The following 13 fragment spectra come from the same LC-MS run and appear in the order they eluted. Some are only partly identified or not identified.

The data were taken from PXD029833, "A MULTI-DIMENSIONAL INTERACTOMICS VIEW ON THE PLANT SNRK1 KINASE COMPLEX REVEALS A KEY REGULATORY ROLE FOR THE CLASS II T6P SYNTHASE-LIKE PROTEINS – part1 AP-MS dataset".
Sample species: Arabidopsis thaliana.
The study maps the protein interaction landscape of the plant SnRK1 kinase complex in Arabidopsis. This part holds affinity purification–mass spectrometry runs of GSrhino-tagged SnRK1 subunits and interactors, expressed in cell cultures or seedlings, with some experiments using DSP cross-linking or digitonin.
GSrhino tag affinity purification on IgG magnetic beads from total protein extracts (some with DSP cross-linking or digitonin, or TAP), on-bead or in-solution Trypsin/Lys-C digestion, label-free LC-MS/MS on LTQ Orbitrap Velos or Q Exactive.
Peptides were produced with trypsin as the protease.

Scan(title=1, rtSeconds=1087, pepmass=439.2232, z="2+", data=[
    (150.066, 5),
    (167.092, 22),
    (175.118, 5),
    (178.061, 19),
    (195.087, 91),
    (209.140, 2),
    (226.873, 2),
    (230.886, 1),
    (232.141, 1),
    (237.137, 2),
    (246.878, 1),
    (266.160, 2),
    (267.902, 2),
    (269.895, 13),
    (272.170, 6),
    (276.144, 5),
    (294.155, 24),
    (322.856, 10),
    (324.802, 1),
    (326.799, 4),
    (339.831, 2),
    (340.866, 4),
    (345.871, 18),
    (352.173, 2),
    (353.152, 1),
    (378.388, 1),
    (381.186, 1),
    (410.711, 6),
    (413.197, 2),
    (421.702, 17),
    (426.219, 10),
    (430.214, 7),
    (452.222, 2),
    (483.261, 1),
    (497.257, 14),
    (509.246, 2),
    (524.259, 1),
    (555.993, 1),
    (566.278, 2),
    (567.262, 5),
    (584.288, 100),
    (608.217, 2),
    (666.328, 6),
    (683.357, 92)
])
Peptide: GHVSAGHGR
Est. probability: 0.99
Theoretical neutral mass: 876.4314 Da; Precursor error: +0.5 ppm; Backbone bonds with an ion: 8 of 8
Fragment matches: a2 167.092; y1 175.118; b2 195.087; y2 232.141; a3 266.160; b3-H2O 276.144; b3 294.155; b4 381.186; y8^2 410.711; y4 426.219; precursor-H2O^2 430.214; b5 452.222; y5 497.257; b6 509.246; y6-H2O 566.278; y6-NH3 567.262; y6 584.288; y7-NH3 666.328; y7 683.357

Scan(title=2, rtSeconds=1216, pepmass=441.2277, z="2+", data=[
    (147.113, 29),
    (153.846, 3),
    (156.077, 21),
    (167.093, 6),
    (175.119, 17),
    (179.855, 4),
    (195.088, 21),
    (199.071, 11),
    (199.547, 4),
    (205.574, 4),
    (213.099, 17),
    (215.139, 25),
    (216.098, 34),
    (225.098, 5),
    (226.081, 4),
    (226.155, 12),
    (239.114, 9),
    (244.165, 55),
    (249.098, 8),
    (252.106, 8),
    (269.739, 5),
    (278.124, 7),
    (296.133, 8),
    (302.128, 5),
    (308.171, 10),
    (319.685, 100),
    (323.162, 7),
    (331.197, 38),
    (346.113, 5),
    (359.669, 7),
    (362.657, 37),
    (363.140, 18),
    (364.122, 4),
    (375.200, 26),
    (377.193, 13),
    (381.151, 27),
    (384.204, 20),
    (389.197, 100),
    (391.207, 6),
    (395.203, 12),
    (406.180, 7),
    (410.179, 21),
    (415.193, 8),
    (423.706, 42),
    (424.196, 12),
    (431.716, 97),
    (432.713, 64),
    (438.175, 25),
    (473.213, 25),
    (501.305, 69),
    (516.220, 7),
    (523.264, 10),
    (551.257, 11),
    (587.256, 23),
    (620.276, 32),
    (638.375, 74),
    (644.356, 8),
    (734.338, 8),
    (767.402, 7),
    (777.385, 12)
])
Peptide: NEHGISPK
Est. probability: 0.99
Theoretical neutral mass: 880.4403 Da; Precursor error: +0.6 ppm; Backbone bonds with an ion: 7 of 7
Fragment matches: y1 147.113; int(HG-CO) 167.093; int(HG) 195.088; a2 216.098; b2-H2O 226.081; y2-H2O 226.155; y2 244.165; int(HGI) 308.171; y6^2 319.685; y3 331.197; b3-H2O 363.140; b3-NH3 364.122; y7-H2O^2 375.200; b3 381.151; y7^2 384.204; int(HGIS) 395.203; a4 410.179; precursor-NH3^2 432.713; b4 438.175; y5 501.305; a5 523.264; b5 551.257; b6-H2O 620.276; y7 767.402

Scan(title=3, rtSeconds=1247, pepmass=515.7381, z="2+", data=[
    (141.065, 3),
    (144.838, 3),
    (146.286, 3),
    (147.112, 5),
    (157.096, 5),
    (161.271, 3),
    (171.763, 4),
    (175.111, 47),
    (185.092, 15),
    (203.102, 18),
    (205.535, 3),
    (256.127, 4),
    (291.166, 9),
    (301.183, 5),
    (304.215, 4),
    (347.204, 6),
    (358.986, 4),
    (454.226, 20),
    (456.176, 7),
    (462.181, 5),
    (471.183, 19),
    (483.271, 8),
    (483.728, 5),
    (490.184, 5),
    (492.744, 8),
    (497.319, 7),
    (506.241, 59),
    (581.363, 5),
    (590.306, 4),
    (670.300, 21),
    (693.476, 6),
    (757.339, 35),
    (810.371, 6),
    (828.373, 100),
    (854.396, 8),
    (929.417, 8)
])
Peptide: TTASSEYGSK
Est. probability: 0.99
Theoretical neutral mass: 1029.4615 Da; Precursor error: +0.2 ppm; Backbone bonds with an ion: 7 of 9
Fragment matches: y1 147.112; b2-H2O 185.092; b2 203.102; b3-H2O 256.127; y3 291.166; y4 454.226; y6 670.300; y7 757.339; y8-H2O 810.371; y8 828.373; y9 929.417

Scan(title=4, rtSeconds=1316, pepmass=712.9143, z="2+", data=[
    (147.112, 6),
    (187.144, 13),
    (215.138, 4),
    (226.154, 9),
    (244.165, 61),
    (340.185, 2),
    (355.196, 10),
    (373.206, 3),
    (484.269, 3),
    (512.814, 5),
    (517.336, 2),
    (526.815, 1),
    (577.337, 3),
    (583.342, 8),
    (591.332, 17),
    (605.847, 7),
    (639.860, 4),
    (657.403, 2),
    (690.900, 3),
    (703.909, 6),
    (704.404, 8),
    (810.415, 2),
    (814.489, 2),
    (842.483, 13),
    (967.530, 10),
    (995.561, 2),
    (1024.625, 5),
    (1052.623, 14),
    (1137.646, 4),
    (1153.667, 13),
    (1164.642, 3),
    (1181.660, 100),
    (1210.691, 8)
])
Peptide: TISKARGQPLEPK
Est. probability: 0.99
Theoretical neutral mass: 1423.8147 Da; Precursor error: -0.5 ppm; Backbone bonds with an ion: 7 of 12
Fragment matches: y1 147.112; a2 187.144; b2 215.138; y2-H2O 226.154; y2 244.165; int(PLE) 340.185; y3-H2O 355.196; y3 373.206; b5-NH3 484.269; b10^2 526.815; y5 583.342; b11^2 591.332; y11^2 605.847; b12^2 639.860; b6 657.403; precursor-H2O^2 703.909; precursor-NH3^2 704.404; a8 814.489; b8 842.483; y9 995.561; a10 1024.625; b10 1052.623; a11 1153.667; b11-NH3 1164.642; b11 1181.660; y11 1210.691

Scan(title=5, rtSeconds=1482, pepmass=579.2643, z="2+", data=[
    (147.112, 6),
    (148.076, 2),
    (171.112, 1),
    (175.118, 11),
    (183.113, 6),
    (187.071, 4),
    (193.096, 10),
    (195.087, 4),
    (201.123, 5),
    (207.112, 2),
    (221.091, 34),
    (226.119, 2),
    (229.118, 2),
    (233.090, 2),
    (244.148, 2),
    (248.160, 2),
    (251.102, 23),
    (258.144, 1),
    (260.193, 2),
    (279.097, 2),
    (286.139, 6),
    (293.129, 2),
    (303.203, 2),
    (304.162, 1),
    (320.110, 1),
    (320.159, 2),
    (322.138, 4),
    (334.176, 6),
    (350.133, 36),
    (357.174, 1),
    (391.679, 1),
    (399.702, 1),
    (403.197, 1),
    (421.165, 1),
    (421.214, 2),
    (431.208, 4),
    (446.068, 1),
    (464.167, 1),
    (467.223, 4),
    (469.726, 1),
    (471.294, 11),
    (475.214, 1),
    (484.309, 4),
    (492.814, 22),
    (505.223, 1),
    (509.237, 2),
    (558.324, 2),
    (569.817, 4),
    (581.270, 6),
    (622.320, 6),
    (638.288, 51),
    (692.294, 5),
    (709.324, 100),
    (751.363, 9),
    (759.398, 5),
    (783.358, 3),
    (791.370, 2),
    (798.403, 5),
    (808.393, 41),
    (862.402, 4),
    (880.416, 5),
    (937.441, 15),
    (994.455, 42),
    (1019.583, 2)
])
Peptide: YGEVAGNYER
Est. probability: 0.99
Theoretical neutral mass: 1156.5149 Da; Precursor error: -0.7 ppm; Backbone bonds with an ion: 9 of 9
Fragment matches: int(VA) 171.112; y1 175.118; int(GE) 187.071; a2 193.096; int(EV-CO) 201.123; b2 221.091; int(EV) 229.118; int(GEV) 286.139; y2 304.162; a3 322.138; b3 350.133; int(GEVA) 357.174; y3 467.223; y4 581.270; y5 638.288; y6-NH3 692.294; y6 709.324; y7-NH3 791.370; y7 808.393; y8 937.441; y9 994.455

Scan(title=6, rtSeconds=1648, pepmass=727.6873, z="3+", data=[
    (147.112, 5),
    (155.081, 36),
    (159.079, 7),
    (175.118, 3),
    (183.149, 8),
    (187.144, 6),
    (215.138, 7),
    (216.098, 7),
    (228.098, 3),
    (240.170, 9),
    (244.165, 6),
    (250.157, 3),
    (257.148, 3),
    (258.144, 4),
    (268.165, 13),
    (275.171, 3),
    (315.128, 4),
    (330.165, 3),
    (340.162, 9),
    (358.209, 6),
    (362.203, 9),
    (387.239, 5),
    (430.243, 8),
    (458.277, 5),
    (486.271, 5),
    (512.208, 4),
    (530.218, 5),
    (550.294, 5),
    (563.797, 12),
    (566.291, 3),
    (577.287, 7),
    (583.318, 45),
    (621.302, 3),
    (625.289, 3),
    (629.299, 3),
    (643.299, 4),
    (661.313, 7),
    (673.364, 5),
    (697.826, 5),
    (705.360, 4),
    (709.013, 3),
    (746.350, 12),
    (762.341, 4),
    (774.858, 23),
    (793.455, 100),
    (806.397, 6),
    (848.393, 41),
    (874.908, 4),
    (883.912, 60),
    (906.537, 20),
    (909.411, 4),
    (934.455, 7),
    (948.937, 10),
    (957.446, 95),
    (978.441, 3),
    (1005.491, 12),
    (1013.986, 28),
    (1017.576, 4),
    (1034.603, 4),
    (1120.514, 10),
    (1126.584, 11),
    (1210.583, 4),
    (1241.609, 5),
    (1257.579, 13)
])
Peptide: GPIFAFGPHHDAGATQSQSQK
Est. probability: 0.99
Theoretical neutral mass: 2180.0399 Da; Precursor error: +0.1 ppm; Backbone bonds with an ion: 16 of 20
Fragment matches: y1 147.112; b2 155.081; int(QS) 216.098; a3 240.170; b3-H2O 250.157; y2-NH3 258.144; b3 268.165; y2 275.171; int(DAGA) 315.128; int(PIF) 358.209; y3 362.203; a5 458.277; b5 486.271; y5 577.287; y12^2 629.299; y13^2 697.826; y14^2 746.350; y15^2 774.858; y7 806.397; y16^2 848.393; y17-H2O^2 874.908; y17^2 883.912; y9 934.455; y18-NH3^2 948.937; y18^2 957.446; y10 1005.491; y19^2 1013.986; y11 1120.514; y12 1257.579

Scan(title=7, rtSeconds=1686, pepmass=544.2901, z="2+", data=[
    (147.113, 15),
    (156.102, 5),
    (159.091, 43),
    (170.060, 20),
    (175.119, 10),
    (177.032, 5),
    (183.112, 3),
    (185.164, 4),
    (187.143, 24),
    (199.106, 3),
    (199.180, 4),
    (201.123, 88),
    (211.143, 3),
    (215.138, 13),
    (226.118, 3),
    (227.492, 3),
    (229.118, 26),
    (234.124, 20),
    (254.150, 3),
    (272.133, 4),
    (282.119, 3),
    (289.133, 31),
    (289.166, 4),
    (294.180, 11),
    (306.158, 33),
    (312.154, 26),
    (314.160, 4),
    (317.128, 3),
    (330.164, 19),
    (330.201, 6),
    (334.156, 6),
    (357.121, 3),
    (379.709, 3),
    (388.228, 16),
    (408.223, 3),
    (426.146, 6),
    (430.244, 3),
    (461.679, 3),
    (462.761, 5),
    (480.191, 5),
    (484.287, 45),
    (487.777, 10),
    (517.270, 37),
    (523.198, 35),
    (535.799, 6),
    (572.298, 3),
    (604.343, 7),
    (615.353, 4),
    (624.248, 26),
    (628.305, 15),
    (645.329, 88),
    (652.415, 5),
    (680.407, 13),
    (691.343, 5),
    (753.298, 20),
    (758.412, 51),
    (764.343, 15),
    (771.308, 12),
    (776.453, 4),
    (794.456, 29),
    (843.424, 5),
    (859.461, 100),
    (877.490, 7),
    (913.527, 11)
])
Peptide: DITLQEVNR
Est. probability: 0.99
Theoretical neutral mass: 1086.5669 Da; Precursor error: -1.2 ppm; Backbone bonds with an ion: 6 of 8
Fragment matches: y1 175.119; int(IT-CO) 187.143; a2 201.123; int(IT) 215.138; b2 229.118; y2-NH3 272.133; b3-H2O 312.154; y5-H2O^2 314.160; b3 330.164; y6^2 379.709; y3 388.228; y4 517.270; y5-NH3 628.305; y5 645.329; y6 758.412; y7 859.461
Likely co-fragmented peptide: LRVDPVNFK (2+, m/z 544.32): y1 147.113; y2 294.180; y3 408.223; b4 484.287; y5 604.343; b6 680.407

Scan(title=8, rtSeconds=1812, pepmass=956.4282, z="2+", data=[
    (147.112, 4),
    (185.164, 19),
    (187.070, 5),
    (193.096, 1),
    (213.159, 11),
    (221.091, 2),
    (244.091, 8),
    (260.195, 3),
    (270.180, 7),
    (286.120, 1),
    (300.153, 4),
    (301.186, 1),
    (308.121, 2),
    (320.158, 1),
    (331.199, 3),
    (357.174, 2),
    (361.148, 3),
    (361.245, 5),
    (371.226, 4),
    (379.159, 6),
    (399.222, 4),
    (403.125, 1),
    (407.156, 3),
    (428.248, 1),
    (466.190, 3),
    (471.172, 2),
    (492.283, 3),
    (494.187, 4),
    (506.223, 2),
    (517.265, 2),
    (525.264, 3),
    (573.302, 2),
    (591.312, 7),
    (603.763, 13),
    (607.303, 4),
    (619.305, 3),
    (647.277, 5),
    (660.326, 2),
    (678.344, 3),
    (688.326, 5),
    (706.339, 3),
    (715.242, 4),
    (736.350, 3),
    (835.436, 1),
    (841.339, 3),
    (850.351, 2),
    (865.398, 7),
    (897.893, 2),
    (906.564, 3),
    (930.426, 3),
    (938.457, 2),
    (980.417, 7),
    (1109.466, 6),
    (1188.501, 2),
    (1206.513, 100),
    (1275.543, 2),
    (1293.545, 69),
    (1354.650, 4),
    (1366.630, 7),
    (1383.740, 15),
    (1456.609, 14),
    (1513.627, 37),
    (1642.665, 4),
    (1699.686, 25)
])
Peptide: VLGEGYSPEDEEDMTIK
Est. probability: 0.99
Theoretical neutral mass: 1910.8455 Da; Precursor error: -1.9 ppm; Backbone bonds with an ion: 15 of 16
Fragment matches: y1 147.112; a2 185.164; int(GE) 187.070; int(GY-CO) 193.096; b2 213.159; int(GY) 221.091; int(GEG) 244.091; y2 260.195; b3 270.180; int(LGE) 300.153; int(GYS) 308.121; int(LGEG) 357.174; y3 361.245; a4 371.226; b4 399.222; int(GEGY) 407.156; int(PEDE) 471.172; y4 492.283; a6 591.312; y10^2 603.763; y5 607.303; b6 619.305; y11^2 647.277; a7 678.344; b7-H2O 688.326; b7 706.339; int(PEDEED) 715.242; y6 736.350; y15-H2O^2 841.339; y15^2 850.351; y7 865.398; y16-H2O^2 897.893; y8 980.417; y9 1109.466; y10-H2O 1188.501; y10 1206.513; y11-H2O 1275.543; y11 1293.545; y12 1456.609; y13 1513.627; y14 1642.665; y15 1699.686

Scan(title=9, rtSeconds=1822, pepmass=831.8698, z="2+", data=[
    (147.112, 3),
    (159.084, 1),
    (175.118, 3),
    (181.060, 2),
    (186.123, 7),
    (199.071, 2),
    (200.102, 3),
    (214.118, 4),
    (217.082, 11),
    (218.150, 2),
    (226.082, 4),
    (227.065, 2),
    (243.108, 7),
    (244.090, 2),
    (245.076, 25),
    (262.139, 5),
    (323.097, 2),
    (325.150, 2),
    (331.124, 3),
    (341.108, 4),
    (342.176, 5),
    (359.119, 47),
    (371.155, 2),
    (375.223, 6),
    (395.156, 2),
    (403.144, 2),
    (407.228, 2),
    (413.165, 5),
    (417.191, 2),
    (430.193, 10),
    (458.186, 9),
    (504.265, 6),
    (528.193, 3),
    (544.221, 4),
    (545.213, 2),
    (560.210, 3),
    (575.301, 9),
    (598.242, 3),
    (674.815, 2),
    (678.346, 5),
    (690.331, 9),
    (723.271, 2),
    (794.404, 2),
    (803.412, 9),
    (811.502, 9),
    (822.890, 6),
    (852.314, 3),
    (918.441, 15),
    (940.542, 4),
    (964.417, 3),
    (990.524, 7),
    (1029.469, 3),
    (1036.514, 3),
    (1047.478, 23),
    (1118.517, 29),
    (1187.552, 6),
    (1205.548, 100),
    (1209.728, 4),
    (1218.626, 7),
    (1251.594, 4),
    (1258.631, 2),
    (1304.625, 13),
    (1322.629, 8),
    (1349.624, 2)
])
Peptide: DENVSAEDLDAELDK
Est. probability: 0.99
Theoretical neutral mass: 1661.7268 Da; Precursor error: -1.1 ppm; Backbone bonds with an ion: 13 of 14
Fragment matches: y1 147.112; int(NV-CO) 186.123; int(NV) 214.118; a2 217.082; int(EN-H2O) 226.082; b2-H2O 227.065; int(EN) 244.090; b2 245.076; y2 262.139; a3 331.124; b3-H2O 341.108; b3 359.119; y3 375.223; int(SAED) 403.144; a4 430.193; b4 458.186; y4 504.265; b5-NH3 528.193; b5 545.213; y5 575.301; b6-H2O 598.242; y6 690.331; y7 803.412; y8 918.441; y9-H2O 1029.469; y9 1047.478; y10 1118.517; y11 1205.548; y12 1304.625

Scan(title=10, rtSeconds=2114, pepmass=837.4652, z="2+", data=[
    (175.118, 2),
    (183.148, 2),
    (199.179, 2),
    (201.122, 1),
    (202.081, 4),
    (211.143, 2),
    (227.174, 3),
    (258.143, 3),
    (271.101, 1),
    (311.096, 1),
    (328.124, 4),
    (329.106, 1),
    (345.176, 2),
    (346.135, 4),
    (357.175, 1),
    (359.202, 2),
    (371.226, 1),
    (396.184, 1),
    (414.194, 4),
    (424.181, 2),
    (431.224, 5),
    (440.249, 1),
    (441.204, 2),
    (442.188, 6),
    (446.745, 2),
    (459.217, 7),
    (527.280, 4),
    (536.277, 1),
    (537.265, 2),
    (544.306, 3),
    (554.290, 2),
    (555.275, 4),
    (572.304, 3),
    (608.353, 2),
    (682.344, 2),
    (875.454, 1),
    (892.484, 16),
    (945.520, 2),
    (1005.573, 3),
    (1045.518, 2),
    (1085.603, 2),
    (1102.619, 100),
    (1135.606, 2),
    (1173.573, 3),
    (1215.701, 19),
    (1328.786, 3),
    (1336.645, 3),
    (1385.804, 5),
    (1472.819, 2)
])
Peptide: NSSGLLPLPLYSGLSR
Est. probability: 0.99
Theoretical neutral mass: 1672.9148 Da; Precursor error: +0.6 ppm; Backbone bonds with an ion: 9 of 15
Fragment matches: y1 175.118; int(LP-CO) 183.148; int(LL-CO) 199.179; int(LS) 201.122; b2 202.081; int(LP) 211.143; int(LL) 227.174; int(SGL) 258.143; b3-H2O 271.101; b4-H2O 328.124; b4-NH3 329.106; int(SSGL) 345.176; b4 346.135; int(SGLL) 371.226; a5 431.224; b5-H2O 441.204; b5-NH3 442.188; y8^2 446.745; b5 459.217; a6 544.306; b6-H2O 554.290; b6-NH3 555.275; b6 572.304; y11^2 608.353; y6 682.344; y8-NH3 875.454; y8 892.484; y9 1005.573; y10-NH3 1085.603; y10 1102.619; y11 1215.701; y12 1328.786; y13 1385.804

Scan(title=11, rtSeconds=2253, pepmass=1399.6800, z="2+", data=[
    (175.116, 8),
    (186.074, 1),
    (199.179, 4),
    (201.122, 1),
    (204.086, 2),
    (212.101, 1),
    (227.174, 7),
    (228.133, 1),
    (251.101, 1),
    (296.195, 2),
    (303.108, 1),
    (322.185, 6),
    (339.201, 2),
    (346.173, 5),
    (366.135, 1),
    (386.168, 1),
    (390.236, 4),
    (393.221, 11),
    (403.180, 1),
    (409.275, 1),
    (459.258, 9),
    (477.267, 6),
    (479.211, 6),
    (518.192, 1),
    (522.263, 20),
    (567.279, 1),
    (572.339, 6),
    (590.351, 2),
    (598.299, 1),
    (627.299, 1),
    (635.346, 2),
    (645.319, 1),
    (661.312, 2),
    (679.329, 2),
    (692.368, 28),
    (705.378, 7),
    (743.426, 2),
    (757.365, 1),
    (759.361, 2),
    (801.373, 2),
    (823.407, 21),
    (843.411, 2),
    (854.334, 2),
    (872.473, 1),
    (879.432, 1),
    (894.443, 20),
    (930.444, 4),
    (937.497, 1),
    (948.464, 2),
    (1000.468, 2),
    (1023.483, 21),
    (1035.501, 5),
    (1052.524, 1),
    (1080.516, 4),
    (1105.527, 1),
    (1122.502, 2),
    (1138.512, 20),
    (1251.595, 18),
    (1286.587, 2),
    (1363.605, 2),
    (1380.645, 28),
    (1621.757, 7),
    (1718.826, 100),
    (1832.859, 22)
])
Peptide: LIYSIDSSSNPLQELDEAMGIEAFR
Est. probability: 0.99
Theoretical neutral mass: 2797.3480 Da; Precursor error: -0.9 ppm; Backbone bonds with an ion: 20 of 24
Fragment matches: y1 175.116; a2 199.179; int(SI) 201.122; int(NP) 212.101; b2 227.174; int(YS) 251.101; y2 322.185; int(PLQ) 339.201; b3 390.236; y3 393.221; int(SIDS) 403.180; b4-H2O 459.258; b4 477.267; int(YSID) 479.211; y4 522.263; b5-H2O 572.339; b5 590.351; y5 635.346; y6 692.368; b6 705.378; y7 823.407; b8 879.432; y8 894.443; b9-H2O 948.464; y9 1023.483; a10 1052.524; b10 1080.516; y10 1138.512; y11 1251.595; y23^2 1286.587; y12-NH3 1363.605; y12 1380.645; y15 1718.826; y16 1832.859

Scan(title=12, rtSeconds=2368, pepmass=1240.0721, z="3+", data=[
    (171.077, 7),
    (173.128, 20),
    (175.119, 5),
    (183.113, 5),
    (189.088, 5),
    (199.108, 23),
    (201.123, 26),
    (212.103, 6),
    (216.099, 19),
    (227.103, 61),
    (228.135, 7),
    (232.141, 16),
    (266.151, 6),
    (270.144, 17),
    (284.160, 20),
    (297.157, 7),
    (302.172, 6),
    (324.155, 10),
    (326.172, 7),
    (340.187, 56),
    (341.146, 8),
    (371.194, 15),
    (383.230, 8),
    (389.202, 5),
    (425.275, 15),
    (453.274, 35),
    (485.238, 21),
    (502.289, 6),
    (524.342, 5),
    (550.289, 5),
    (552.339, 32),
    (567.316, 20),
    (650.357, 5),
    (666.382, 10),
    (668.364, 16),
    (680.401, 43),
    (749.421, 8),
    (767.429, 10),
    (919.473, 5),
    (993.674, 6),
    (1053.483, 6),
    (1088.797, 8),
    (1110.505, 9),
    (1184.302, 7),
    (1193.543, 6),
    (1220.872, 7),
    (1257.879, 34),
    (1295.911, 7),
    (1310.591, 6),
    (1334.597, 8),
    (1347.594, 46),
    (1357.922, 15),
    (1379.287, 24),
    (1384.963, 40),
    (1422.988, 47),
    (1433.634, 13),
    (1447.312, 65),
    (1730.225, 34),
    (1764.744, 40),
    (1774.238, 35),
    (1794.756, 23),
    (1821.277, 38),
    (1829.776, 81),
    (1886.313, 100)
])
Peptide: none found

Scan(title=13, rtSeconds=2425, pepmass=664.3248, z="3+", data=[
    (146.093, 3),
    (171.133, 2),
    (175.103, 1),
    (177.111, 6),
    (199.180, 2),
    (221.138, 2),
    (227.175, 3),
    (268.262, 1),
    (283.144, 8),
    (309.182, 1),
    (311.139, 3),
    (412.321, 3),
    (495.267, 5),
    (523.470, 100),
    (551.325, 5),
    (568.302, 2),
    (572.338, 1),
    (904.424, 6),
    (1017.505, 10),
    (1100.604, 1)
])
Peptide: none found